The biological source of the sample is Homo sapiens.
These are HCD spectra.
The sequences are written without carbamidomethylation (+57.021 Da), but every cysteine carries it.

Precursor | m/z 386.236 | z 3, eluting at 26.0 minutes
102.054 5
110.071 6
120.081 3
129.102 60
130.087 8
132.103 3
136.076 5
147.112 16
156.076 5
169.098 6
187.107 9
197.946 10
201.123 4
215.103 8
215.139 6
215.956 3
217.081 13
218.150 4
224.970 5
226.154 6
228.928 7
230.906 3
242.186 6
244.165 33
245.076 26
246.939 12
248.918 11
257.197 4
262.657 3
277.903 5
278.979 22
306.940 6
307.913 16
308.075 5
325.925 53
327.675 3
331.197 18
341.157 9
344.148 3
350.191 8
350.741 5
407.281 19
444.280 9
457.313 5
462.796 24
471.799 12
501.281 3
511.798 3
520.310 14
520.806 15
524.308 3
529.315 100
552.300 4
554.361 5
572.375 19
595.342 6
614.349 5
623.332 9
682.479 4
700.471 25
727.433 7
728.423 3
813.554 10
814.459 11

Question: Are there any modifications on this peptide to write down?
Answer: No.

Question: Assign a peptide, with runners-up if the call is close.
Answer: VDEIKKISPK (0.99)

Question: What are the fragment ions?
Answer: 102.05 is immonium E, 129.10 is y1-H2O, 130.09 is y1-NH3, 147.11 is y1, 187.11 is a2, 201.12 is IS internal, 215.10 is b2, 217.08 is DE-CO internal, 226.15 is y2-H2O, 242.19 is IK internal, 244.17 is y2, 245.08 is DE internal, 257.20 is KK internal, 331.20 is y3, 344.15 is b3, 350.74 is y6^2, 407.28 is y7^2, 444.28 is y4, 457.31 is KKIS internal, 462.80 is y8-H2O^2, 471.80 is y8^2, 520.31 is y9-H2O^2, 520.81 is y9-NH3^2, 529.32 is y9^2, 554.36 is y5-H2O, 572.38 is y5, 700.47 is y6, 813.55 is y7